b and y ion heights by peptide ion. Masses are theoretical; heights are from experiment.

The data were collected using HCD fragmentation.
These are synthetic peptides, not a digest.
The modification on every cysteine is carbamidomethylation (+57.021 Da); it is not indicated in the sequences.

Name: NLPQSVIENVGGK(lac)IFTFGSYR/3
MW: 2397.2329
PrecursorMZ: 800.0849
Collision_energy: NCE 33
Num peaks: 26
175.12 11 y1
228.13 10 b2
325.19 5 b3
338.18 5 y2
425.21 7 y3
453.25 3 b4
482.24 28 y4
540.28 2 b5
624.32 2 y10 2+
629.30 29 y5
639.35 8 b6
702.37 3 y12 2+
730.35 46 y6
752.43 3 b7
877.42 100 y7
881.47 4 b8
973.50 2 y17 2+
990.50 49 y8
995.52 3 b9
1094.58 10 b10
1190.62 7 y9
1247.64 14 y10
1304.66 46 y11
1403.73 4 y12
1517.77 5 y13
1646.82 4 y14

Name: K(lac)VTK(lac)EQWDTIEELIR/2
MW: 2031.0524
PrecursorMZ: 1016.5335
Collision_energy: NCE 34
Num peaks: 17
175.12 100 y1
288.20 38 y2
300.19 85 b2
401.24 89 b3
401.29 34 y3
530.33 37 y4
601.36 17 b4
659.37 46 y5
730.40 13 b5
772.46 25 y6
873.50 78 y7
988.53 90 y8
1174.61 92 y9
1302.67 58 y10
1431.71 54 y11
1631.83 20 y12
1732.88 28 y13

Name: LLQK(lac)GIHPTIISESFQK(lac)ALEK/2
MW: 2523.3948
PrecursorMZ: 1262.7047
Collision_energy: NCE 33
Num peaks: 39
147.11 24 y1
227.18 14 b2
276.16 26 y2
355.23 21 b3
389.24 38 y3
460.28 53 y4
555.35 18 b4
587.35 4 b10 2+
612.37 47 b5
643.90 6 b11 2+
660.39 35 y5
725.46 26 b6
788.45 19 y6
795.45 5 b14 2+
862.51 100 b7
868.98 4 b15 2+
900.48 8 y15 2+
933.01 4 b16 2+
935.52 14 y7
959.57 5 b8
985.53 5 y17 2+
1022.55 17 y8
1033.07 12 b17 2+
1060.61 20 b9
1085.59 6 y18 2+
1151.59 7 y9
1173.70 24 b10
1238.63 27 y10
1286.78 36 b11
1351.71 18 y11
1373.82 7 b12
1464.79 7 y12
1502.86 15 b13
1565.84 10 y13
1589.89 10 b14
1662.89 79 y14
1736.96 16 b15
1799.95 19 y15
1865.02 25 b16

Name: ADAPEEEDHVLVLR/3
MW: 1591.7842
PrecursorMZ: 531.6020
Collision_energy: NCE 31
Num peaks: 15
175.12 100 y1
187.07 50 b2
288.20 26 y2
368.75 23 y6 2+
387.27 21 y3
426.26 5 y7 2+
484.20 7 b5
500.36 62 y4
599.42 18 y5
619.82 1 y10 2+
653.30 36 b12 2+
668.35 3 y11 2+
736.48 6 y6
851.51 14 y7
1109.59 7 y9

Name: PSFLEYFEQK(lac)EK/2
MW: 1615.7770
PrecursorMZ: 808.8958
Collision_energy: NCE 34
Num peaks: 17
147.11 24 y1
185.09 73 b2
276.16 8 y2
332.16 100 b3
445.24 19 b4
476.27 68 y3
574.29 17 b5
604.33 37 y4
733.37 41 y5
737.35 10 b6
760.37 6 y11 2+
880.44 71 y6
1043.50 92 y7
1172.55 94 y8
1285.63 50 y9
1432.70 28 y10
1519.73 29 y11

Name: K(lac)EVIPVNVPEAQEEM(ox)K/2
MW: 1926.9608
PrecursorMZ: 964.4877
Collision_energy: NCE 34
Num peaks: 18
147.11 2 y1
294.15 2 y2
330.17 63 b2
423.19 2 y3
429.23 100 b3
542.32 5 b4
552.23 3 y4
680.29 3 y5
750.37 1 y13 2+
751.33 7 y6
852.48 1 b7
951.55 2 b8
977.42 38 y8
1076.49 3 y9
1190.54 7 y10
1289.60 2 y11
1386.66 21 y12
1499.74 2 y13

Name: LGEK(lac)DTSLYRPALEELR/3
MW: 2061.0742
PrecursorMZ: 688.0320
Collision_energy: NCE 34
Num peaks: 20
171.11 17 b2
175.12 22 y1
288.20 35 y2
300.16 7 b3
414.23 2 y7 2+
417.25 7 y3
492.29 5 y8 2+
500.27 5 b4
546.29 2 y4
573.82 11 y9 2+
630.36 12 y10 2+
659.37 2 y5
673.88 26 y11 2+
724.40 75 y12 2+
781.91 94 y13 2+
803.38 2 b7
827.46 23 y7
881.97 62 y14 2+
946.49 23 y15 2+
975.00 100 y16 2+

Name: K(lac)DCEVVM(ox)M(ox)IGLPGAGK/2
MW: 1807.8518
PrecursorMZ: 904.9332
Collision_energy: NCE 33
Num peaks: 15
147.11 16 y1
204.13 9 y2
275.17 17 y3
316.15 16 b2
332.19 8 y4
429.25 100 y5
542.33 7 y6
553.29 3 y11 2+
599.35 15 y7
712.44 5 y8
831.88 3 b15 2+
859.47 5 y9
1006.51 8 y10
1105.57 8 y11
1267.54 3 b10